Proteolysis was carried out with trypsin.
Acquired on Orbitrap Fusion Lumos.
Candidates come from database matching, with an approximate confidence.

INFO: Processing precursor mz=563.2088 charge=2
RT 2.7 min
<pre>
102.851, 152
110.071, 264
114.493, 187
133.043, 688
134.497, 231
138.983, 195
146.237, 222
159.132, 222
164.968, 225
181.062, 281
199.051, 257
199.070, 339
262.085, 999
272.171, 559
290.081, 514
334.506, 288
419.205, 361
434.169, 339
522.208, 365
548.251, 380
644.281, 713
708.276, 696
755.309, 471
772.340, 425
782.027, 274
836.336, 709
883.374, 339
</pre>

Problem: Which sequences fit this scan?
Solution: C(+57.02)EQC(+57.02)EM(+15.99)PR (confidence 0.99)

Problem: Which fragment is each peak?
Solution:
* 272.171 = y2
* 419.205 = y3
* 548.251 = y4
* 708.276 = y5
* 836.336 = y6
* 290.081 = b2
* 644.281 = y5-CH4SO
* 772.340 = y6-CH4SO
* 133.043 = a1
* 262.085 = a2

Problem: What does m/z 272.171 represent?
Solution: The ion observed at m/z 272.171 is y2. It represents the last 2 residues (PR), charge 1+.

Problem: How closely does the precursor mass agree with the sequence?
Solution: Error -1.6 ppm vs. calculated m/z 563.2097.

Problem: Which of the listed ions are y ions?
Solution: y2, y3, y4, y5 and y6.